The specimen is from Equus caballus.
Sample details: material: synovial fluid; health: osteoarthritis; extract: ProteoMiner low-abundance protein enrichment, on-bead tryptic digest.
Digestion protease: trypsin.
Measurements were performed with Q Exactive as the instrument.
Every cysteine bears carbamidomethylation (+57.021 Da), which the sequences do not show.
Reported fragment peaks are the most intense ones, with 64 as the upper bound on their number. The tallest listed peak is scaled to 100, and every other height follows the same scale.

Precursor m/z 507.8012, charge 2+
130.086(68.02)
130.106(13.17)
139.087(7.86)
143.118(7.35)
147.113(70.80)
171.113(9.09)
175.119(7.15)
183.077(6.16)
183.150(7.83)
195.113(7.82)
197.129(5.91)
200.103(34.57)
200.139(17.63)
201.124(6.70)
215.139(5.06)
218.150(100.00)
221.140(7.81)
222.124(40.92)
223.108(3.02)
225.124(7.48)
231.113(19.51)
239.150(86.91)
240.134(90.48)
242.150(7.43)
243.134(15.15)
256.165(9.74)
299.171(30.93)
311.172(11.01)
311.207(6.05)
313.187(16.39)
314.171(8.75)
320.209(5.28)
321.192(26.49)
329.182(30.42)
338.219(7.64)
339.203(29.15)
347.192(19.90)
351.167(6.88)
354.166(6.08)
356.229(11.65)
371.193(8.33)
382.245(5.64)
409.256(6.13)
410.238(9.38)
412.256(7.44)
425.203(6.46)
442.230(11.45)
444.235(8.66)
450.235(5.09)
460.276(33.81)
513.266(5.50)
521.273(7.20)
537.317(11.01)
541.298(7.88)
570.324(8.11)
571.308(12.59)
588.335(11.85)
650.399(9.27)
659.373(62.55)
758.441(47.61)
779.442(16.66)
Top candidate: QKVAQLEAK
Estimated probability: 99%
Elemental formula: C44H79N13O14; Calculated monoisotopic mass: 1013.5869 Da; Share of listed intensity explained: 79%; Bond coverage: 7 of 8; Protein: Fibrinogen gamma chain (FGG, F6W2Y1); Protein positions: 152-160; Protein's organism: Equus caballus; Observed mass: 1013.588 Da
Assignments: 218.150 (y2), 240.134 (b2-17), 239.150 (b2-18), 147.113 (y1), 130.086 (y1-17), 659.373 (y6), 758.441 (y7), 200.103 (AQ internal), 460.276 (y4), 299.171 (VAQ internal), 329.182 (y3-18), 339.203 (b3-17), 347.192 (y3), 200.139 (y2-18), 779.442 (b7-18), 313.187 (AQL internal), 243.134 (LE internal), 571.308 (y5-17), 588.335 (y5), 356.229 (b3), 442.230 (AQLE internal), 537.317 (b5-18), 410.238 (b4-17), 650.399 (b6-18), 171.113 (VA internal), 314.171 (LEA internal), 371.193 (QLE internal), 570.324 (y5-18), 338.219 (b3-18), 225.124 (LE-18 internal), 412.256 (VAQL internal), 242.150 (QL internal), 143.118 (VA-28 internal), 201.124 (y2-17), 409.256 (b4-18), 215.139 (LE-28 internal)